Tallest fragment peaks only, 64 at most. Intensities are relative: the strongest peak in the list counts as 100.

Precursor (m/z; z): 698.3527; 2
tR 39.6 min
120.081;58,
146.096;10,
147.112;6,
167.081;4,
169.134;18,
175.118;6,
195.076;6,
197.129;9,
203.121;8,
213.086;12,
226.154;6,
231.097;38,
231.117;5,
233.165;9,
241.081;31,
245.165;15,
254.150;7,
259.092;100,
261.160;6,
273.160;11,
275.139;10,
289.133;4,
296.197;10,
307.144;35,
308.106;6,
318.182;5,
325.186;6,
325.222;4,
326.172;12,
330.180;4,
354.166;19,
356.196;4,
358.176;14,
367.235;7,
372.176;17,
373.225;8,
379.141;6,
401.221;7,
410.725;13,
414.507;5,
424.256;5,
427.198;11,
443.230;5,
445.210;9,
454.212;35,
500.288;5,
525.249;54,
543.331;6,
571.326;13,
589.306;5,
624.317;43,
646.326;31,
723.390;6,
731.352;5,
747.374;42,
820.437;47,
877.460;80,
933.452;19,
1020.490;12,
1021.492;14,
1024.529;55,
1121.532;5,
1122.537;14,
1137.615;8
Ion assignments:
m/z 147.112: y1
m/z 307.144: y2
m/z 454.212: y3
m/z 525.249: y4
m/z 624.317: y5
m/z 723.390: y6
m/z 820.437: y7
m/z 410.725: y7++
m/z 877.460: y8
m/z 1024.529: y9
m/z 1137.615: y10
m/z 259.092: b2
m/z 372.176: b3
m/z 289.133: y2-H2O
m/z 241.081: b2-H2O
m/z 354.166: b3-H2O
m/z 231.097: a2
m/z 169.134: int. PV-CO
m/z 197.129: int. PV
m/z 233.165: int. IF-CO
m/z 254.150: int. GPV
m/z 261.160: int. IF
m/z 296.197: int. PVV
m/z 308.106: int. FC[Carbamidomethyl]
m/z 318.182: int. IFG
m/z 367.235: int. PVVA
m/z 379.141: int. AFC[Carbamidomethyl]
m/z 401.221: int. FGPV
m/z 120.081: immonium F
Sequence: EEIFGPVVAFC[Carbamidomethyl]K (confidence 99%)
PTMs: carbamidomethylation on C11
Calculated monoisotopic mass: 1394.6904 Da
Intensity explained: 68%
Backbone bonds with an ion: 10 of 11
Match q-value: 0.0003
Precursor neutral mass: 1394.691 Da
Residues whose order the peaks leave open: none

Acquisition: Digestion protease: trypsin. Instrument: Q Exactive HF; fragmentation: HCD.